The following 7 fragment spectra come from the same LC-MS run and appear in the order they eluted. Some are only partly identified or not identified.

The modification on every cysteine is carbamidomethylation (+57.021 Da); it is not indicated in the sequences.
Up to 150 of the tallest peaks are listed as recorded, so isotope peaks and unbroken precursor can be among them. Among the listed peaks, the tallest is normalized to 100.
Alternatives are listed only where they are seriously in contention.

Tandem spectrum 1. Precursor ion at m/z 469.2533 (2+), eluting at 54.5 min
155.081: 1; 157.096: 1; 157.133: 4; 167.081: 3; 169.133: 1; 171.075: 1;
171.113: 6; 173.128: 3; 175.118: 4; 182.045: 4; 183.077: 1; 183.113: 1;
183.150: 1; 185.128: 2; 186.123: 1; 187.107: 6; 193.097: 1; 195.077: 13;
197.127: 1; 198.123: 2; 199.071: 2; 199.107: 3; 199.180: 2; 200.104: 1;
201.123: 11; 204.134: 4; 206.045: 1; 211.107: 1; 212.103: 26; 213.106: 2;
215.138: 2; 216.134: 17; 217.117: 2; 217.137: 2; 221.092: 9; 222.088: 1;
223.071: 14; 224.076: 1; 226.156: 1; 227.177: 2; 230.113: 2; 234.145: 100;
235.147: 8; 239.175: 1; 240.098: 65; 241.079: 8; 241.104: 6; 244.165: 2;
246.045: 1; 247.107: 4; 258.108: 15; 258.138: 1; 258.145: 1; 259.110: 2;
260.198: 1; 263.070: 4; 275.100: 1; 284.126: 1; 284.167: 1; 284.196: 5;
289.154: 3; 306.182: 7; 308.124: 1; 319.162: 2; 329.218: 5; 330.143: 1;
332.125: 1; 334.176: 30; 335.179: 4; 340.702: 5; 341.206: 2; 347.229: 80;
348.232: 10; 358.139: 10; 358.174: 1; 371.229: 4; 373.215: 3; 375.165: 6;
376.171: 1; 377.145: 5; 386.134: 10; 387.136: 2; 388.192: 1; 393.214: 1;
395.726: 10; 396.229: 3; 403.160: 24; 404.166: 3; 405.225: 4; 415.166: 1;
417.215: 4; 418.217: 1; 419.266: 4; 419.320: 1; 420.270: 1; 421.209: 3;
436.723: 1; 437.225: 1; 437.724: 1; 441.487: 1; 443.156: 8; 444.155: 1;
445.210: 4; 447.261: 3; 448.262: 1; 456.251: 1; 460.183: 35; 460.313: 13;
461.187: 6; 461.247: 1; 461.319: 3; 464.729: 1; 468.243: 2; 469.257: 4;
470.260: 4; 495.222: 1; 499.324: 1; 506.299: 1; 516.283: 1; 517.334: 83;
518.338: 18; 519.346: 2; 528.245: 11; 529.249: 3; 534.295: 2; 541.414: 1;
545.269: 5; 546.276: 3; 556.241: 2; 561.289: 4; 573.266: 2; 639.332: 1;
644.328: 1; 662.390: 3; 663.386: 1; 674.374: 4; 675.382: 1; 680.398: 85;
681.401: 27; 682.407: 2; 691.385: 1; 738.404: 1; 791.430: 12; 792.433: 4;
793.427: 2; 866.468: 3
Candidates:
  EQYGIISK	0.99
Theoretical neutral mass: 936.4916 Da
Annotation: 171.113 -> internal-GI | 173.128 -> internal-IS-28 | 183.113 -> internal-IS-18 | 193.097 -> internal-YG-28 | 199.180 -> internal-II-28 | 201.123 -> internal-IS | 216.134 -> y2-18 | 217.117 -> y2-17 | 217.137 -> y2-18 isotope | 221.092 -> internal-YG | 227.177 -> internal-II | 230.113 -> a2 | 234.145 -> y2 | 235.147 -> y2 isotope | 240.098 -> b2-18 | 241.079 -> b2-17 | 241.104 -> b2-18 isotope | 258.108 -> b2 | 259.110 -> b2 isotope | 284.196 -> internal-GII | 329.218 -> y3-18 | 334.176 -> internal-YGI | 335.179 -> internal-YGI isotope | 340.702 -> y6(2+) | 341.206 -> y6(2+) isotope | 347.229 -> y3 | 348.232 -> y3 isotope | 371.229 -> internal-GIIS | 395.726 -> y7-18(2+) | 396.229 -> y7-18(2+) isotope | 403.160 -> b3-18 | 404.166 -> b3-18 isotope | 447.261 -> internal-YGII | 448.262 -> internal-YGII isotope | 460.183 -> b4-18 | 460.313 -> y4 | 461.187 -> b4-18 isotope | 461.319 -> y4 isotope | 499.324 -> y5-18 | 517.334 -> y5 | 518.338 -> y5 isotope | 519.346 -> y5 2nd isotope | 573.266 -> b5-18 | 662.390 -> y6-18 | 680.398 -> y6 | 681.401 -> y6 isotope | 682.407 -> y6 2nd isotope | 791.430 -> y7-17 | 792.433 -> y7-17 isotope

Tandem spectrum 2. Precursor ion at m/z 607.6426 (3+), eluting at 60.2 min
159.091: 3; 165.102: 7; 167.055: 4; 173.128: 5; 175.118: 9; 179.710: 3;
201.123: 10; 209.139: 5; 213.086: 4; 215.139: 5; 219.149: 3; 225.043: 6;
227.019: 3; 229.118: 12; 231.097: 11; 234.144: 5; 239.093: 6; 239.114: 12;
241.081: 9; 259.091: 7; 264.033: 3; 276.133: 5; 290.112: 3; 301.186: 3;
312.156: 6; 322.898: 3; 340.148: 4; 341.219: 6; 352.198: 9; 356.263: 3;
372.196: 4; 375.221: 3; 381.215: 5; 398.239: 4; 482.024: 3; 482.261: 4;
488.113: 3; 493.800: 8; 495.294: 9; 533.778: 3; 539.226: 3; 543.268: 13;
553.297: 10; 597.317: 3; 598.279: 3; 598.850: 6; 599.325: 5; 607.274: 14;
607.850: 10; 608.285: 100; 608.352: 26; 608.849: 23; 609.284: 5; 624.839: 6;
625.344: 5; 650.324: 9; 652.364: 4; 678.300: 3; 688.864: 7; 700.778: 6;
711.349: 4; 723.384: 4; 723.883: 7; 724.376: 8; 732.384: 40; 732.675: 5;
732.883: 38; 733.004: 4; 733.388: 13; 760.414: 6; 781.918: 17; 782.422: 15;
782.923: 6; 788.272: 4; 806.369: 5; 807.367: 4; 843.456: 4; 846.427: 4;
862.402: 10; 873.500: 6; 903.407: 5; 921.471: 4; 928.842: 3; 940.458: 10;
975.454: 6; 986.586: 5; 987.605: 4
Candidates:
  EEVSQRPQNTVATFSK	0.99
Theoretical neutral mass: 1819.9064 Da
Annotation: 231.097 -> a2 | 234.144 -> y2 | 241.081 -> b2-18 | 259.091 -> b2 | 340.148 -> b3-18 | 372.196 -> internal-SQR | 381.215 -> y3 | 482.261 -> y4 | 553.297 -> y5 | 624.839 -> y11(2+) | 625.344 -> y11(2+) isotope | 652.364 -> y6 | 688.864 -> y12(2+) | 711.349 -> b6-18 | 723.384 -> y13-18(2+) | 723.883 -> y13-18(2+) isotope | 732.384 -> y13(2+) | 732.883 -> y13(2+) isotope | 733.388 -> y13(2+) 2nd isotope | 781.918 -> y14(2+) | 782.422 -> y14(2+) isotope | 782.923 -> y14(2+) 2nd isotope | 846.427 -> y15(2+)

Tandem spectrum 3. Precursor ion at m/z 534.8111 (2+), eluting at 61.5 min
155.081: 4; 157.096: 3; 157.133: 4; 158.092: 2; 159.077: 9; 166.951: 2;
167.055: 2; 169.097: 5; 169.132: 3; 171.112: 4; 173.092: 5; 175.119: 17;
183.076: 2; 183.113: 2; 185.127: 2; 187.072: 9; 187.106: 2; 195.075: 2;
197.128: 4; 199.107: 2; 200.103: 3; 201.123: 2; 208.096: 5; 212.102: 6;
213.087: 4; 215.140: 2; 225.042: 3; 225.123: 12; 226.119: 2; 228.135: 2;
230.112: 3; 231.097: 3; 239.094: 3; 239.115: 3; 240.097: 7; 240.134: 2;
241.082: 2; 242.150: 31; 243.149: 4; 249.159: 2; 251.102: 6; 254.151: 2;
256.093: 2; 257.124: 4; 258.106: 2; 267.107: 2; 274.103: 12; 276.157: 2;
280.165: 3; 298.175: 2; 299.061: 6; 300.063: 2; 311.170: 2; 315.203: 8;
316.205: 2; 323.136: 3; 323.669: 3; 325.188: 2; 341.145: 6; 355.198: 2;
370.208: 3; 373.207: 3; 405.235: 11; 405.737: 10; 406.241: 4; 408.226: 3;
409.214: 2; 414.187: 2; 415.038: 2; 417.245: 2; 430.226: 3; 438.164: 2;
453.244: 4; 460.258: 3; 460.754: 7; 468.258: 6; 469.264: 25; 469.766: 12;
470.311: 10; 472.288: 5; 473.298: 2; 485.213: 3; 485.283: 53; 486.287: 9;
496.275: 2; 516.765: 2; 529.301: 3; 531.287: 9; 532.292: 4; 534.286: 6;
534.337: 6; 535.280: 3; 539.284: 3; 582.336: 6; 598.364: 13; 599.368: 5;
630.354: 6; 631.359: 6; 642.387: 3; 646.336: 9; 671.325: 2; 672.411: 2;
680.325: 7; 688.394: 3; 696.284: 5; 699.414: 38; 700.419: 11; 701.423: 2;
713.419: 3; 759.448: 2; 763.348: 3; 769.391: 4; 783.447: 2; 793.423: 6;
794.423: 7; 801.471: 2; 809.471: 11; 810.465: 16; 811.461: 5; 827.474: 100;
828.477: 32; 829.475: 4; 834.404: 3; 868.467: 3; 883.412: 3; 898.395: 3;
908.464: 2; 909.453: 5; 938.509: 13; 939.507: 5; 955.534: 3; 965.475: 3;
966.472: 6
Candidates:
  IQQTLPNVR	0.99
Theoretical neutral mass: 1067.6087 Da
Annotation: 158.092 -> y1-17 | 175.119 -> y1 | 197.128 -> internal-TL-18 | 212.102 -> internal-PN | 215.140 -> internal-TL | 225.123 -> b2-17 | 230.112 -> internal-QT | 242.150 -> b2 | 257.124 -> internal-QQ | 311.170 -> internal-PNV | 325.188 -> internal-LPN | 370.208 -> b3 | 405.235 -> y7-18(2+) | 405.737 -> y7-18(2+) isotope | 406.241 -> y7-18(2+) 2nd isotope | 453.244 -> b4-18 | 468.258 -> y4-17 | 469.264 -> y8-18(2+) | 469.766 -> y8-18(2+) isotope | 485.283 -> y4 | 486.287 -> y4 isotope | 598.364 -> y5 | 599.368 -> y5 isotope | 699.414 -> y6 | 700.419 -> y6 isotope | 701.423 -> y6 2nd isotope | 827.474 -> y7 | 828.477 -> y7 isotope | 829.475 -> y7 2nd isotope | 938.509 -> y8-17 | 939.507 -> y8-17 isotope | 955.534 -> y8

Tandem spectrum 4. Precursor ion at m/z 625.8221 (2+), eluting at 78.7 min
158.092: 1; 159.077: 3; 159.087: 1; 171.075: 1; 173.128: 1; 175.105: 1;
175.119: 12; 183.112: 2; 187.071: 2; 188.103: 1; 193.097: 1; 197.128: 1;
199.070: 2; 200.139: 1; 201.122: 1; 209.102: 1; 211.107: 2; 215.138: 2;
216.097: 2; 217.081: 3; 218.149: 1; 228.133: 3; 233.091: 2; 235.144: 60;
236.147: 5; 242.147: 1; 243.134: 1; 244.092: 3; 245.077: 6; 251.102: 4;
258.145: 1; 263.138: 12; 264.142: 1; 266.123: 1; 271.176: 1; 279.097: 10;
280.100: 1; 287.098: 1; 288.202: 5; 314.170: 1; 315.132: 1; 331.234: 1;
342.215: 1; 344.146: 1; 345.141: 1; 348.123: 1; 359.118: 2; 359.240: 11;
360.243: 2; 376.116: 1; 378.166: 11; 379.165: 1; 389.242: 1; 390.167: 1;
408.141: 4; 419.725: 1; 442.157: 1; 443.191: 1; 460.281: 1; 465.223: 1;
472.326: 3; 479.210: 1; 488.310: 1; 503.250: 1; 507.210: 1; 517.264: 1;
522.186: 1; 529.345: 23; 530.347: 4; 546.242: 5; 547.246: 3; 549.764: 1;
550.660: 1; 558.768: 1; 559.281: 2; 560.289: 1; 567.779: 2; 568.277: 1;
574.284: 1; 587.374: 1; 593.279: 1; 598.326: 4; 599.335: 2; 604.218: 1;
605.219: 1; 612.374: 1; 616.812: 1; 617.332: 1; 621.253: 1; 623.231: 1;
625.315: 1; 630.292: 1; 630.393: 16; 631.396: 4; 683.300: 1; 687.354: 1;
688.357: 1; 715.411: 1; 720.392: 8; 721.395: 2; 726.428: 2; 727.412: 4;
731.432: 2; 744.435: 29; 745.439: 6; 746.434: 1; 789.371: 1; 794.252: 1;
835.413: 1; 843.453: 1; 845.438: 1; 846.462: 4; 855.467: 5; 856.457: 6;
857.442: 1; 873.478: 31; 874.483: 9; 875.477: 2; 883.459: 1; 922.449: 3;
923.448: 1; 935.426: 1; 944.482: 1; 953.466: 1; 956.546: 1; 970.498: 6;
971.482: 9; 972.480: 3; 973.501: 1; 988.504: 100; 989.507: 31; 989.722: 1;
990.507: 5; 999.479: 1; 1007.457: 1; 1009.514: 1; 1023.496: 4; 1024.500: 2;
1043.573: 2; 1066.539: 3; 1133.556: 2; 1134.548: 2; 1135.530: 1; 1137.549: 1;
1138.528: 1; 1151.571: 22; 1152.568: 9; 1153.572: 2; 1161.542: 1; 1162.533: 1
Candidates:
  VYDENTGLALR	0.99
Theoretical neutral mass: 1249.6303 Da
Annotation: 158.092 -> y1-17 | 159.077 -> internal-TG | 175.119 -> y1 | 188.103 -> internal-NT-28 | 216.097 -> internal-NT | 217.081 -> internal-DE-28 | 235.144 -> a2 | 236.147 -> a2 isotope | 242.147 -> internal-GLA | 244.092 -> internal-EN | 245.077 -> internal-DE | 251.102 -> internal-YD-28 | 263.138 -> b2 | 264.142 -> b2 isotope | 271.176 -> y2-17 | 279.097 -> internal-YD | 280.100 -> internal-YD isotope | 288.202 -> y2 | 342.215 -> y3-17 | 345.141 -> internal-ENT | 359.118 -> internal-DEN | 359.240 -> y3 | 360.243 -> y3 isotope | 378.166 -> b3 | 408.141 -> internal-YDE | 472.326 -> y4 | 479.210 -> a4 | 507.210 -> b4 | 522.186 -> internal-YDEN | 529.345 -> y5 | 530.347 -> y5 isotope | 567.779 -> y10-17(2+) | 568.277 -> y10-17(2+) isotope | 616.812 -> p-18(2+) | 621.253 -> b5 | 630.393 -> y6 | 631.396 -> y6 isotope | 726.428 -> y7-18 | 727.412 -> y7-17 | 744.435 -> y7 | 745.439 -> y7 isotope | 855.467 -> y8-18 | 856.457 -> y8-17 | 873.478 -> y8 | 874.483 -> y8 isotope | 970.498 -> y9-18 | 971.482 -> y9-17 | 972.480 -> y9-17 isotope | 988.504 -> y9 | 989.507 -> y9 isotope | 990.507 -> y9 2nd isotope | 1133.556 -> y10-18 | 1151.571 -> y10 | 1152.568 -> y10 isotope | 1153.572 -> y10 2nd isotope

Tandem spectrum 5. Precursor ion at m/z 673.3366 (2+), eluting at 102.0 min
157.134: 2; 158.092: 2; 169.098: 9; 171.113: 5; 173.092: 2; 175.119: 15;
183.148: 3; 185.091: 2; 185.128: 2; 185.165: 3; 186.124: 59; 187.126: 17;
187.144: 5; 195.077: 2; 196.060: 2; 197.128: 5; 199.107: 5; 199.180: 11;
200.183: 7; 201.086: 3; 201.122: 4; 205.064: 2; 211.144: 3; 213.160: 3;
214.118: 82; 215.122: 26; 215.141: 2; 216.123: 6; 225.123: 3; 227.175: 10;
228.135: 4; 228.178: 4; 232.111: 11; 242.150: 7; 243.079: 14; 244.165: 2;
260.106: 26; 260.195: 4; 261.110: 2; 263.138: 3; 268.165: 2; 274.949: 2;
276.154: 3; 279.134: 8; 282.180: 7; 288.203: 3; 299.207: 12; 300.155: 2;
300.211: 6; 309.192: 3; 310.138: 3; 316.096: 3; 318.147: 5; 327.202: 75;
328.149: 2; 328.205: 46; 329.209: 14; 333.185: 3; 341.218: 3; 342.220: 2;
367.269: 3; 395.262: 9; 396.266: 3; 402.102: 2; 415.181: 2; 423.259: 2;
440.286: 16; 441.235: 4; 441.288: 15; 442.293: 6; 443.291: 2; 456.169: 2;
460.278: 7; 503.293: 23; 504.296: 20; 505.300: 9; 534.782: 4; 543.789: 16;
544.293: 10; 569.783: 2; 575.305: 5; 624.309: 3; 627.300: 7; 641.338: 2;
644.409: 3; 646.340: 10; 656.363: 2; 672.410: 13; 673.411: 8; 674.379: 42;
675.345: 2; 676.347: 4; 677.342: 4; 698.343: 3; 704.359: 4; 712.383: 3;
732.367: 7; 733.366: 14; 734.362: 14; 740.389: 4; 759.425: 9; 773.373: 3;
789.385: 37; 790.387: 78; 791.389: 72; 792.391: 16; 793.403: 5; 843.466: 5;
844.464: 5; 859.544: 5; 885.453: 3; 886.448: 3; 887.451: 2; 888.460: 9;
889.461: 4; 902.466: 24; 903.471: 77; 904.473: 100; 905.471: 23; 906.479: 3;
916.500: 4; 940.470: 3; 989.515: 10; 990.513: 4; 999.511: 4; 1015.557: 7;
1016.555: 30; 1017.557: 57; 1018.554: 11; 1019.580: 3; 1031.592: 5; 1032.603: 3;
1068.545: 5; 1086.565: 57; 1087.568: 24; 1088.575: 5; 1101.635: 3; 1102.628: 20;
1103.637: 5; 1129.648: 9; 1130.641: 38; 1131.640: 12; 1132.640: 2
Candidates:
  VCPTELADLAEK	0.90
Theoretical neutral mass: 1344.6595 Da
Annotation: 232.111 -> a2 | 260.106 -> b2 | 261.110 -> b2 isotope | 276.154 -> y2 | 460.278 -> y4 | 534.782 -> y10-18(2+) | 543.789 -> y10(2+) | 544.293 -> y10(2+) isotope | 575.305 -> y5 | 646.340 -> y6 | 759.425 -> y7 | 888.460 -> y8 | 889.461 -> y8 isotope | 989.515 -> y9 | 990.513 -> y9 isotope | 1068.545 -> y10-18 | 1086.565 -> y10 | 1087.568 -> y10 isotope | 1088.575 -> y10 2nd isotope

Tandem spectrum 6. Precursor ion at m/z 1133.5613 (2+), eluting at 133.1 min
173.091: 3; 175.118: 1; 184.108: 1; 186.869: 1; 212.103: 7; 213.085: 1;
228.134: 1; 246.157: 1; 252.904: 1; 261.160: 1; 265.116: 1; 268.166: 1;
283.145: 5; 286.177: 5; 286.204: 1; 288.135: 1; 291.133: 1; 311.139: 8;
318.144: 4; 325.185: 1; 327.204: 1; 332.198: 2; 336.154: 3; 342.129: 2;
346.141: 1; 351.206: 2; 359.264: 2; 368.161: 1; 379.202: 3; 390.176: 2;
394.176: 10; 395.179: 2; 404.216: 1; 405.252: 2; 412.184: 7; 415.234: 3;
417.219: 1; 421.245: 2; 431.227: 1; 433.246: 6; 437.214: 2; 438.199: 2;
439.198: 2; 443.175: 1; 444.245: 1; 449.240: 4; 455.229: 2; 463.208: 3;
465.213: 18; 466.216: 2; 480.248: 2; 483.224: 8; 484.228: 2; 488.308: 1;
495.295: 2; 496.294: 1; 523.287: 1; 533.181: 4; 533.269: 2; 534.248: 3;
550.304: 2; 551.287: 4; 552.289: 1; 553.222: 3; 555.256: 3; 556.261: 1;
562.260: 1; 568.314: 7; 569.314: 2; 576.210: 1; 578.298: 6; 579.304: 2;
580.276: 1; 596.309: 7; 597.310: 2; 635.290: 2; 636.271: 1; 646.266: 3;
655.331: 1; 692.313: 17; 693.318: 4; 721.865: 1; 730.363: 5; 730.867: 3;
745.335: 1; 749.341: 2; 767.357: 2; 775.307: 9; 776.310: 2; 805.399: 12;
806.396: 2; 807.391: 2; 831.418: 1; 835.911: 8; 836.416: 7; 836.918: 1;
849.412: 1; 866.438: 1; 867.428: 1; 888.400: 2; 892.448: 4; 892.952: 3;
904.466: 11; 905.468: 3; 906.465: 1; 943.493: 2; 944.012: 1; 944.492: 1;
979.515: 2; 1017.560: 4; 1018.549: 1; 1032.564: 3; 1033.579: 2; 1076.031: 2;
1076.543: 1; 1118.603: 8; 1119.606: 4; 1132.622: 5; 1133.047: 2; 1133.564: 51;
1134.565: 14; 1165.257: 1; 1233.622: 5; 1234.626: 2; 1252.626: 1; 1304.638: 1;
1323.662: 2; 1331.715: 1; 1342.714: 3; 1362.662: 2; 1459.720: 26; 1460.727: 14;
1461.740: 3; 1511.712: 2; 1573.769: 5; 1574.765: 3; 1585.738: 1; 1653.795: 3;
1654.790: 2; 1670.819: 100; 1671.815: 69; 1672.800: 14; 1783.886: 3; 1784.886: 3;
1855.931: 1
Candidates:
  FYTALPNPEDTIVIGTAGCAR	0.99
Theoretical neutral mass: 2265.1100 Da
Annotation: 173.091 -> internal-TA | 175.118 -> y1 | 184.108 -> internal-PN-28 | 212.103 -> internal-PN | 246.157 -> y2 | 265.116 -> internal-YT | 268.166 -> internal-TAL-18 | 283.145 -> a2 | 286.177 -> internal-TAL | 311.139 -> b2 | 318.144 -> internal-YTA-18 | 325.185 -> internal-LPN | 336.154 -> internal-YTA | 342.129 -> internal-PED | 394.176 -> b3-18 | 395.179 -> b3-18 isotope | 412.184 -> b3 | 438.199 -> internal-PNPE | 443.175 -> internal-PEDT | 449.240 -> internal-YTAL | 455.229 -> a4 | 463.208 -> y4 | 465.213 -> b4-18 | 466.216 -> b4-18 isotope | 483.224 -> b4 | 484.228 -> b4 isotope | 534.248 -> y5 | 551.287 -> y11-17(2+) | 553.222 -> internal-PNPED | 556.261 -> internal-PEDTI | 568.314 -> a5 | 569.314 -> a5 isotope | 578.298 -> b5-18 | 579.304 -> b5-18 isotope | 596.309 -> b5 | 597.310 -> b5 isotope | 635.290 -> y6 | 655.331 -> internal-PEDTIV | 692.313 -> y7 | 693.318 -> y7 isotope | 730.363 -> y14(2+) | 730.867 -> y14(2+) isotope | 805.399 -> y8 | 806.396 -> y8 isotope | 835.911 -> y16(2+) | 836.416 -> y16(2+) isotope | 836.918 -> y16(2+) 2nd isotope | 892.448 -> y17(2+) | 892.952 -> y17(2+) isotope | 904.466 -> b8 | 905.468 -> b8 isotope | 906.465 -> b8 2nd isotope | 1017.560 -> y10 | 1118.603 -> y11 | 1119.606 -> y11 isotope | 1133.564 -> p(2+) | 1233.622 -> y12 | 1234.626 -> y12 isotope | 1362.662 -> b12 | 1459.720 -> y14 | 1460.727 -> y14 isotope | 1461.740 -> y14 2nd isotope | 1573.769 -> y15 | 1574.765 -> y15 isotope | 1653.795 -> y16-17 | 1654.790 -> y16-17 isotope | 1670.819 -> y16 | 1671.815 -> y16 isotope | 1783.886 -> y17 | 1784.886 -> y17 isotope

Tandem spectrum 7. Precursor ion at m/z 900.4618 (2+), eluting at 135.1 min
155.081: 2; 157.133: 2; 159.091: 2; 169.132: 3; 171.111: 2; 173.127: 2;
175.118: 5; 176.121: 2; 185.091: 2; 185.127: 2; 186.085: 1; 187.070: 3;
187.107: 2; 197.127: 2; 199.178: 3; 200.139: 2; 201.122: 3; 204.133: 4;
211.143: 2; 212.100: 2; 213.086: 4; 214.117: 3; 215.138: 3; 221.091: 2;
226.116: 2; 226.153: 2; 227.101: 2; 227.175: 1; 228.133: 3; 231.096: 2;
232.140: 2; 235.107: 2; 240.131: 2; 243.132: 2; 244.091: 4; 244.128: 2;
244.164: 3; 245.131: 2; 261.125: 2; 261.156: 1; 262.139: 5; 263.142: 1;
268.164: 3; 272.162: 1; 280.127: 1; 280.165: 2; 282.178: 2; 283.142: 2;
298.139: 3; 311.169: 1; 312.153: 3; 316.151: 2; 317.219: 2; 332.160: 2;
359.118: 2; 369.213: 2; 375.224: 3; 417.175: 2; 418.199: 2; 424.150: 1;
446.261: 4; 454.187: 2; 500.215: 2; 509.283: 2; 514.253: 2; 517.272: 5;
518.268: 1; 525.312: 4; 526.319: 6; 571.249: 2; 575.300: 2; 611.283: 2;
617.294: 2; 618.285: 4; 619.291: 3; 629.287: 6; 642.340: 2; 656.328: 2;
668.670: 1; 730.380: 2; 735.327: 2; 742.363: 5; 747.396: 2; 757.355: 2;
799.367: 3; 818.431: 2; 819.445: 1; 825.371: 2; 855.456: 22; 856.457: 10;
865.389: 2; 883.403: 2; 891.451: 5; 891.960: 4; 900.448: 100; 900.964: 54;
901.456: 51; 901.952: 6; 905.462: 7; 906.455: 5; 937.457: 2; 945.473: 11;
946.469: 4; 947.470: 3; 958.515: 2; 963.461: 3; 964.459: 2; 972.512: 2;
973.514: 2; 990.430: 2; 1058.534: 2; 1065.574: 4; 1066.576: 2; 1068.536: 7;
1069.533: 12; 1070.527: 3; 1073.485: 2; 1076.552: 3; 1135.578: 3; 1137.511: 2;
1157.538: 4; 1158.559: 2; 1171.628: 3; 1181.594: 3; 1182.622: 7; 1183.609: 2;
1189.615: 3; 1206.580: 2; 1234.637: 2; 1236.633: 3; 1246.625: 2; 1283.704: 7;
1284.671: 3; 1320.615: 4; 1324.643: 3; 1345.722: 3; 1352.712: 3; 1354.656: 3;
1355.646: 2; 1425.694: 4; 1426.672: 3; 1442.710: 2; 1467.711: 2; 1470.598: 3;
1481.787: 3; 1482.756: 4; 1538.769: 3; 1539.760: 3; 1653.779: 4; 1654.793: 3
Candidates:
  (+27.99)-VRTEDLLPLCEALDK	0.70
Annotation: 244.128 -> y2-18 | 262.139 -> y2 | 263.142 -> y2 isotope | 375.224 -> y3 | 446.261 -> y4 | 500.215 -> internal-PLCE | 514.253 -> b4 | 571.249 -> internal-PLCEA | 575.300 -> y5 | 611.283 -> b5-18 | 629.287 -> b5 | 735.327 -> y6 | 742.363 -> b6 | 855.456 -> b7 | 856.457 -> b7 isotope | 891.451 -> p-18(2+) | 891.960 -> p-18(2+) isotope | 945.473 -> y8 | 946.469 -> y8 isotope | 947.470 -> y8 2nd isotope | 1058.534 -> y9 | 1065.574 -> b9 | 1066.576 -> b9 isotope | 1171.628 -> y10 | 1354.656 -> b11 | 1425.694 -> b12 | 1538.769 -> b13 | 1539.760 -> b13 isotope | 1653.779 -> b14 | 1654.793 -> b14 isotope

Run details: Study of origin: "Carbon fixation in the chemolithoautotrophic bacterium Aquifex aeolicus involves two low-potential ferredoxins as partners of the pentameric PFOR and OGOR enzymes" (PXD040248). The sample was taken from Aquifex aeolicus. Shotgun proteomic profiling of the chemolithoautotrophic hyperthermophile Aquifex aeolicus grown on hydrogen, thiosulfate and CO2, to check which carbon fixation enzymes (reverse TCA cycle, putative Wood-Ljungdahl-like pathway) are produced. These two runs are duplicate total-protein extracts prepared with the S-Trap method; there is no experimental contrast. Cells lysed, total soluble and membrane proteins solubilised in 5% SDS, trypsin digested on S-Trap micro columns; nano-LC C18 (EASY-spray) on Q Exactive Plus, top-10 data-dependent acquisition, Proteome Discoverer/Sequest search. Recorded for this sample: strain: VF5; material: cells; medium: SME mineral medium with thiosulfate under H2/CO2; time: late exponential phase; extract: total protein extract (5% SDS), S-Trap digestion. The peptides come from proteins digested with trypsin. How were the ions fragmented? By HCD.